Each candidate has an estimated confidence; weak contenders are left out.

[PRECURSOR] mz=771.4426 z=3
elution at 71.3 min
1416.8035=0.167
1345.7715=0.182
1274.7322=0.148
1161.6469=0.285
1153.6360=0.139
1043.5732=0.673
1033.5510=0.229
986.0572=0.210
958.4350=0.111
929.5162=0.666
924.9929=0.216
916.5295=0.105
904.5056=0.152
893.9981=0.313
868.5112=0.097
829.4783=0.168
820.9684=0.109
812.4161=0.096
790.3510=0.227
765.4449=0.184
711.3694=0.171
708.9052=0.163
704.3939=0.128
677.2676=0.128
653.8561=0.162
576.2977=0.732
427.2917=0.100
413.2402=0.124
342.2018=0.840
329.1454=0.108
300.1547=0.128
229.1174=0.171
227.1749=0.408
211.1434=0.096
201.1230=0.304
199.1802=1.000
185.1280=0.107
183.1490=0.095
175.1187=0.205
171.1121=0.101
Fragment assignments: 185.1280: IA internal; 199.1802: a2; 201.1230: SL internal; 227.1749: b2; 229.1174: LD internal; 300.1547: DIA internal; 329.1454: AEQ internal; 342.2018: b3; 413.2402: LDIA internal; 576.2977: y6; 704.3939: y7; 708.9052: y14²⁺; 765.4449: y15²⁺; 820.9684: y16-NH3²⁺; 829.4783: y16²⁺; 893.9981: y17²⁺; 904.5056: y9; 929.5162: y18²⁺; 986.0572: y19²⁺; 1033.5510: y10; 1043.5732: y20²⁺; 1161.6469: y11; 1274.7322: y12; 1345.7715: y13; 1416.8035: y14
Putative peptide: LLDIAEQLAAIKESLKPSTGSK
How sure: 0.99
Lower-ranked matches: none in contention
Elemental formula: C102H178N26O34 | Error: +2.6 ppm | Cleavages seen: 14 of 21 | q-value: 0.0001

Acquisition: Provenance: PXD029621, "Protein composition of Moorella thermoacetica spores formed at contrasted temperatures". The analysed material came from Moorella thermoacetica ATCC 39073. The study asks how sporulation temperature affects the structure and protein composition of Moorella thermoacetica spores. Spores were produced at the optimal (55 °C) or low-limit (45 °C) temperature, and total spore protein extracts were compared by label-free shotgun proteomics on three biological replicates per temperature. Conditions of this sample: strain: ATCC 39073; material: spores; treatment: sporulation at 55 °C; medium: meat liver agar; extract: total spore protein extract. The digest was prepared with trypsin. Acquisition details: instrument Exactive Plus, fragmentation HCD.